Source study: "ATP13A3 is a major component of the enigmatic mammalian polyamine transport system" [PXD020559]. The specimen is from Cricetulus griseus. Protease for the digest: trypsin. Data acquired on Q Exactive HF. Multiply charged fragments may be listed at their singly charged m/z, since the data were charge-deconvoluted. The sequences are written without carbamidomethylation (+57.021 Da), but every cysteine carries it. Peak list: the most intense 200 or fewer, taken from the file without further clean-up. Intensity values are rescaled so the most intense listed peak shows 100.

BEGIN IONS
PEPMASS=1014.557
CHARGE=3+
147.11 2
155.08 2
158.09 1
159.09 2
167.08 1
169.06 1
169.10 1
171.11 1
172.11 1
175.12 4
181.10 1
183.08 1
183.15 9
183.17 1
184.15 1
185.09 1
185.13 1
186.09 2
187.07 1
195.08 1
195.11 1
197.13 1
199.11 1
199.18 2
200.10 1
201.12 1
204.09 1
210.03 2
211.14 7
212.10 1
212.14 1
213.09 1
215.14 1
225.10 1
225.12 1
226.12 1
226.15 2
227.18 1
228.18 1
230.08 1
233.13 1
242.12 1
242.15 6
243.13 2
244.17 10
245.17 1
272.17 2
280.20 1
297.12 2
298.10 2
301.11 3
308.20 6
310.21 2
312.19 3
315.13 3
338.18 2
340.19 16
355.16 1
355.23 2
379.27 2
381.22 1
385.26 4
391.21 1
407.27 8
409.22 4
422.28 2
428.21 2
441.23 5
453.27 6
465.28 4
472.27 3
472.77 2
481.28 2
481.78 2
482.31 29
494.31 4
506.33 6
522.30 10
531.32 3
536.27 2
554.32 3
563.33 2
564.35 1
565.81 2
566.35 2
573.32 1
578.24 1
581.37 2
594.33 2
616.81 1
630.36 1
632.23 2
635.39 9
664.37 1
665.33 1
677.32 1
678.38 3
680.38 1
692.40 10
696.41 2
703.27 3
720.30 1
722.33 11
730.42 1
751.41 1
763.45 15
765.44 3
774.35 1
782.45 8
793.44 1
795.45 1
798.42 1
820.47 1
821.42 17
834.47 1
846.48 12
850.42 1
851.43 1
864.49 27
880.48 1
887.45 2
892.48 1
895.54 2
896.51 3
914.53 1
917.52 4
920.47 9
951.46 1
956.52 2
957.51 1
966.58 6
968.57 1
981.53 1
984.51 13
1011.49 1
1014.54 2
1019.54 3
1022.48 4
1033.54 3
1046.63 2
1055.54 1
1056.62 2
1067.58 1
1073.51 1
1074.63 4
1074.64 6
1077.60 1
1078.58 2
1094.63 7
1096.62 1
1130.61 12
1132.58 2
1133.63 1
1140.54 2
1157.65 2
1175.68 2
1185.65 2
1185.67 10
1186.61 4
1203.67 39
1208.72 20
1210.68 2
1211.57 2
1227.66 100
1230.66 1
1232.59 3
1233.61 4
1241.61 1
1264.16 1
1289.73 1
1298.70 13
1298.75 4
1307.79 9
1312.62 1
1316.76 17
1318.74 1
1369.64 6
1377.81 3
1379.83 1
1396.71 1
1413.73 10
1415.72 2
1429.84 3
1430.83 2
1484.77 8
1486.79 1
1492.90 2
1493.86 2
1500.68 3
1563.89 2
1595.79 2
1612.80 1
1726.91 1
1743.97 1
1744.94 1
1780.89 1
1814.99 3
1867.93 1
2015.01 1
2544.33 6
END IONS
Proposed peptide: ALSHILQTPIEILQADAPPIVVGEEYPK [0.99]
Mods: none
Formula: C140H225N33O42
Share of listed intensity explained: 58%
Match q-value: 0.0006
Neutral mass: 3040.649 Da
Stretches of unproven order: A1-L2, S3-H4, G23-E24, E25-Y26
Assignments: 147.11 is y1, 169.10 is internal AP, 171.11 is internal TP-28, 172.11 is internal QA-28, 181.10 is internal TP-18, 183.15 is internal PI-28, 184.15 is internal PI-28 isotope, 185.13 is b2, 187.07 is internal AD, 195.11 is internal PP, 199.11 is internal TP, 199.18 is internal IL-28, 200.10 is internal QA, 201.12 is internal LS, 211.14 is internal PI, 215.14 is internal IE-28, 225.10 is internal SH, 225.12 is internal IE-18, 226.15 is y2-18, 227.18 is internal IL, 242.15 is internal LQ, 243.13 is internal IE, 244.17 is y2, 245.17 is y2 isotope, 308.20 is internal PPI, 310.21 is internal PIV, 315.13 is internal QAD, 338.18 is internal LSH, 340.19 is internal PIE, 355.16 is internal ADAP, 355.23 is internal ILQ, 381.22 is a4, 391.21 is b4-18, 409.22 is b4, 428.21 is internal LQAD, 441.23 is internal TPIE, 453.27 is internal PIEI, 472.27 is b9-18^2+, 472.77 is b9-17^2+, 481.28 is b9^2+, 481.78 is b9^2+ isotope, 494.31 is a5, 506.33 is internal PPIVV, 522.30 is b5, 536.27 is y4, 565.81 is y10^2+, 635.39 is b6, 722.33 is y6, 763.45 is b7, 846.48 is b8-18, 864.49 is b8, 920.47 is y8, 956.52 is b18^2+, 1033.54 is y9, 1046.63 is a10, 1056.62 is b10-18, 1074.63 is b10, 1130.61 is y10, 1175.68 is a11, 1185.67 is b11-18, 1203.67 is b11, 1227.66 is y11, 1298.70 is y12, 1298.75 is b12-18, 1316.76 is b12, 1396.71 is y13-17, 1413.73 is y13, 1429.84 is b13, 1484.77 is y14, 1595.79 is y15-17, 1743.97 is b16, 1814.99 is b17